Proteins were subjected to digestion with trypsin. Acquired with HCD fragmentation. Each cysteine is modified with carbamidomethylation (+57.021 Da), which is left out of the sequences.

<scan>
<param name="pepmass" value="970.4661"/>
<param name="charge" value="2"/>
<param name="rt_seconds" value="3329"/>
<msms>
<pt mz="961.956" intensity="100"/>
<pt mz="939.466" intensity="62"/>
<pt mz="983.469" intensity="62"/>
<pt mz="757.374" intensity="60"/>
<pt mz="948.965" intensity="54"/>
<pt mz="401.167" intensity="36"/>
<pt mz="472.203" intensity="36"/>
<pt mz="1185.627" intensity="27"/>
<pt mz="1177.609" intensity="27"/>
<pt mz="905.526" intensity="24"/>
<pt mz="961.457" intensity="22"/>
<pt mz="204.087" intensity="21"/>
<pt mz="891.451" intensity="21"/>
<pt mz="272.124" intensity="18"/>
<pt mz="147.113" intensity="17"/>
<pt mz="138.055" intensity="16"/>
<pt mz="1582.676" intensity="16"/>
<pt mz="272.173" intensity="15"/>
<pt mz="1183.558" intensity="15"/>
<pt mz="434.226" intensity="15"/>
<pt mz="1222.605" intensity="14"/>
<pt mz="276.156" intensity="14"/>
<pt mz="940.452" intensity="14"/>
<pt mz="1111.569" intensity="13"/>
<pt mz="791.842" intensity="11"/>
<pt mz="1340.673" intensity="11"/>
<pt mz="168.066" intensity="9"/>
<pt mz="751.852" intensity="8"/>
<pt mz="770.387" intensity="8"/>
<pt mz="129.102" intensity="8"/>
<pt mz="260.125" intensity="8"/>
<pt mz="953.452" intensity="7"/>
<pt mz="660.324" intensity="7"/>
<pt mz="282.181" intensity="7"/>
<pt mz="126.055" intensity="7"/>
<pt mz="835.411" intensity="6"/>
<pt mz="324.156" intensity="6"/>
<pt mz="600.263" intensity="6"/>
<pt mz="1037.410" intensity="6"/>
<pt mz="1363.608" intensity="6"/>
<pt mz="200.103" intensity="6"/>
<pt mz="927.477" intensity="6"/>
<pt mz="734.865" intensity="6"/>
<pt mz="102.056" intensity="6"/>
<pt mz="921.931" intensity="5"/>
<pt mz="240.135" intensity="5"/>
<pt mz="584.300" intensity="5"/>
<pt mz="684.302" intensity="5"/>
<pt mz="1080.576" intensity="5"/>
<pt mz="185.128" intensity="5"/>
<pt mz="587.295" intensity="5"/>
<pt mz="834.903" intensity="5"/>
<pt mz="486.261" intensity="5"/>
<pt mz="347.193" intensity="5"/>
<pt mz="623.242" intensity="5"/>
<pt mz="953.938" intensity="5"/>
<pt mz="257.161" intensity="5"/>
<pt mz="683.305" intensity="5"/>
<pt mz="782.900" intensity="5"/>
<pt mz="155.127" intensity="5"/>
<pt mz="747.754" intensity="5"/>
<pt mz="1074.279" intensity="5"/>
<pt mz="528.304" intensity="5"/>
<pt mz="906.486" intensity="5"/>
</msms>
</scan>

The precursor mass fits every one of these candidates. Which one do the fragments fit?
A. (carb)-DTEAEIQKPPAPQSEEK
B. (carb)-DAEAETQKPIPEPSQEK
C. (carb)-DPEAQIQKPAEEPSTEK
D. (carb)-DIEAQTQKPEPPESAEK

D
In terms of matched b and y ions, the counts are 3 for A, 4 for B, 4 for C and 18 for D.

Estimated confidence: confident
Peak labels: 147.113 is y1; 276.156 is y2; 347.193 is y3; 434.226 is y4; 660.324 is y6; 757.374 is y7; 983.469 is y9; 1111.569 is y10; 1340.673 is y12; 734.865 is y13++; 770.387 is y14++; 834.903 is y15++; 891.451 is y16++; 272.124 is b2; 401.167 is b3; 472.203 is b4; 600.263 is b5; 1183.558 is b10; 129.102 is y1-H2O; 1222.605 is y11-NH3; 683.305 is b6-H2O; 961.457 is parent-H2O++; 961.956 is parent-NH3++; 200.103 is AQ internal; 257.161 is QK internal; 324.156 is PEP internal; 102.056 is E immonium; 835.411 is y15++ M+1